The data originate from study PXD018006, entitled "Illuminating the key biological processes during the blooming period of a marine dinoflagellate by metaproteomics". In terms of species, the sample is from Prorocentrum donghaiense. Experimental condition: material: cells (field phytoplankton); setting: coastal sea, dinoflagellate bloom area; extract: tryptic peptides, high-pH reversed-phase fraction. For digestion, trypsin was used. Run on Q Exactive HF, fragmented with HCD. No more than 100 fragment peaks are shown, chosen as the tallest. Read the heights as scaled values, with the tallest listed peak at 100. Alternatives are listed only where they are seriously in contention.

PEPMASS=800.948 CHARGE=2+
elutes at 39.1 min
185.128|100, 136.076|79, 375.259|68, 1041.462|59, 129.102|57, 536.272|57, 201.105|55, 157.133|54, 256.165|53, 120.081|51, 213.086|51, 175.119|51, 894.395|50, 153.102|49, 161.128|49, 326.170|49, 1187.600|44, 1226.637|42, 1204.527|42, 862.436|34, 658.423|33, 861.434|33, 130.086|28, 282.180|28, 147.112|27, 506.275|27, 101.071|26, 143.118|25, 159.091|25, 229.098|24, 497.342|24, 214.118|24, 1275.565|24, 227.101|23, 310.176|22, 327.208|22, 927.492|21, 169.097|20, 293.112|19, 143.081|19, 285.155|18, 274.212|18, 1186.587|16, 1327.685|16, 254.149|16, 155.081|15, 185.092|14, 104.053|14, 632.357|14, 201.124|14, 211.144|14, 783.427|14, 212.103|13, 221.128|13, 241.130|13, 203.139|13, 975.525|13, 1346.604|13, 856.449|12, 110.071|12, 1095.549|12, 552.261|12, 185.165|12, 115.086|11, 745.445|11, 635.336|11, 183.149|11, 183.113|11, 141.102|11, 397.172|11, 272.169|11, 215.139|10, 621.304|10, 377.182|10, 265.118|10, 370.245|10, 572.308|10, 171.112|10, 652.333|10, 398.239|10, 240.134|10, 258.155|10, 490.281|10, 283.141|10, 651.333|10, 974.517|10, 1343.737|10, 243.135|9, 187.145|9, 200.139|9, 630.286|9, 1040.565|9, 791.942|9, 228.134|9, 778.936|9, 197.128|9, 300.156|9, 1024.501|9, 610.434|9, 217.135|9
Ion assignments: 147.112 [y1], 490.281 [y4], 745.445 [y7], 1343.737 [y12], 258.155 [b2], 856.449 [b7], 927.492 [b8], 1040.565 [b9], 129.102 [y1-H2O], 130.086 [y1-NH3], 241.130 [b2-NH3], 791.942 [parent-H2O 2+], 101.071 [imm(Q)]
Proposed peptides:
* TRQEELVAIAETIK: fairly high
Theoretical neutral mass: 1599.8832 Da
Backbone bonds with an ion: 6 of 13
Precursor neutral mass: 1599.881 Da
Apparently also in the isolation window: ALAAAYFGSEDAM(+15.99)IR/2 at m/z 801.39, with 175.119 [y1], 185.128 [b2], 256.165 [b3], 398.239 [b5], 506.275 [y4], 621.304 [y5], 894.395 [y8], 1041.462 [y9], 1204.527 [y10], 1275.565 [y11], 1346.604 [y12]